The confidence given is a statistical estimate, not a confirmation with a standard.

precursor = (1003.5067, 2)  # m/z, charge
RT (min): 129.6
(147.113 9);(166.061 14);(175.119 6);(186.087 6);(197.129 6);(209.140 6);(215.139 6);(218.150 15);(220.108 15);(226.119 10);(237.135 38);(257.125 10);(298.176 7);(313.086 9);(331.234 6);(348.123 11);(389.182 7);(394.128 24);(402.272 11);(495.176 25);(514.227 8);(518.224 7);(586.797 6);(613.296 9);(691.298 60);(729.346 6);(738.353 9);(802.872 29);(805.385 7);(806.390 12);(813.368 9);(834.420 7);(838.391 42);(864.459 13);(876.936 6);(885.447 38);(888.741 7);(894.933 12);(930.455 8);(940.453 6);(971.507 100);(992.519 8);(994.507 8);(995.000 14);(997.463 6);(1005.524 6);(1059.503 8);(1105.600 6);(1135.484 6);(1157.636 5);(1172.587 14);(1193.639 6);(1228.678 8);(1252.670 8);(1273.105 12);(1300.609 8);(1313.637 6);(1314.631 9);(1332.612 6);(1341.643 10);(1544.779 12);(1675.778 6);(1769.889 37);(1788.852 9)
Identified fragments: y1+ 147.113; y2+ 218.150; y3+ 331.234; y4+ 402.272; b10++ 586.797; b13-H2O++ 729.346; b13++ 738.353; b14++ 802.872; b7+ 813.368; y8+ 834.420; b15++ 838.391; b16++ 894.933; b17++ 930.455; p-CH4SO++ 971.507; p-H2O++ 994.507; p-NH3++ 995.000; b9+ 1059.503; b10+ 1172.587; y11+ 1193.639; b15+ 1675.778; b16+ 1788.852
Candidate sequences:
1. RSGHIM[Oxidation]DFVISSEEAIAK 90%
Mods: oxidation on M6
Molecular formula: C86H140N24O29S
Theoretical neutral mass: 2004.9939 Da
Precursor mass error: +2.5 ppm
Matched intensity: 39%
Cleavages seen: 8 of 17
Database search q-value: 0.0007
Order not fixed by the main ion series: R1-D7, F8-V9, S11-E13

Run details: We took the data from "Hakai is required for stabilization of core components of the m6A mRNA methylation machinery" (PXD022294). The sample derives from Drosophila melanogaster. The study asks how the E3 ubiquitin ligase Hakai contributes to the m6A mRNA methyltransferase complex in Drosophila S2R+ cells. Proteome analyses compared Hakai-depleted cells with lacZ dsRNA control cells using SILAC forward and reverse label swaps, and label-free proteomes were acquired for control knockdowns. Conditions of this sample: strain: S2R+; material: cells; genotype: control knockdown (lacZ dsRNA). Digest: trypsin. Precursors were fragmented using HCD; instrument: Q Exactive Plus.